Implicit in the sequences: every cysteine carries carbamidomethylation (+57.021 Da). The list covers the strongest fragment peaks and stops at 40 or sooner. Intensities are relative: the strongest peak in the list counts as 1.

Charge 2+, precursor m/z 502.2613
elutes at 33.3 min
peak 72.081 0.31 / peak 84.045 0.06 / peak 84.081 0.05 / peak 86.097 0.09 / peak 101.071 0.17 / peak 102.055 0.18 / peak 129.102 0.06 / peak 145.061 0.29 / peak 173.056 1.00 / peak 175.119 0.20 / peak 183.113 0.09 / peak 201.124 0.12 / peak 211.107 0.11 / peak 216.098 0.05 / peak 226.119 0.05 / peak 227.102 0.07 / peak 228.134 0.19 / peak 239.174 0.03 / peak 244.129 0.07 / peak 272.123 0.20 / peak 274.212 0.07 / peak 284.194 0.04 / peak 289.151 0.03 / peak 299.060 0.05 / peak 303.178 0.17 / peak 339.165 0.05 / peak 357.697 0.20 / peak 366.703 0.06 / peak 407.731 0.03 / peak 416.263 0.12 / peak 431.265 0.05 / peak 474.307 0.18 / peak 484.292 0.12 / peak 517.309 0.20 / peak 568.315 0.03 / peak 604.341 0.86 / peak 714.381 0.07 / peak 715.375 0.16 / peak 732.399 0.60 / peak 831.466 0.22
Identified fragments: 175.119 [y1] | 303.178 [y2] | 416.263 [y3] | 517.309 [y4] | 604.341 [y5] | 732.399 [y6] | 366.703 [y6^2] | 831.466 [y7] | 173.056 [b1] | 272.123 [b2] | 715.375 [y6-17] | 357.697 [y6-18^2] | 145.061 [a1] | 244.129 [a2] | 216.098 [internal QS] | 228.134 [internal VQ] | 72.081 [imm V] | 84.045 [imm E-18] | 86.097 [imm L/I] | 101.071 [imm Q] | 102.055 [imm E]
Candidate: (+43.01)-EVQSTLQR
Confidence in the match: highly likely
Calculated mass: 1002.5094 Da; Precursor error: -1.4 ppm; Share of listed intensity explained: 81%; Bonds covered: 7 of 7; Protein: ATP synthase subunit beta (atpD, P26527); Location: 380-387; Order not shown by the fragments: none

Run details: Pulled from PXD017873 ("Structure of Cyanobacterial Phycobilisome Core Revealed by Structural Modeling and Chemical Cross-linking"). Organism(s): Synechocystis sp. PCC 6803 substr. GT-S. The study aims to model the structure of the cyanobacterial phycobilisome core and its coupling to the photosystems. Isolated phycobilisome core preparations were cross-linked with an isotope-coded cross-linker, and the cross-links were identified by mass spectrometry. The cross-link restraints were combined with homology modeling. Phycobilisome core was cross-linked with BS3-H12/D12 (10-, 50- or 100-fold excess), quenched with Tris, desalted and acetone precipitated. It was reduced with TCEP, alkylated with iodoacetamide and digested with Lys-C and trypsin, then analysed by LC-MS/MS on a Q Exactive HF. The sample: treatment: BS3 chemical cross-linking. Digestion enzyme: trypsin. The instrument in this experiment was Q Exactive HF.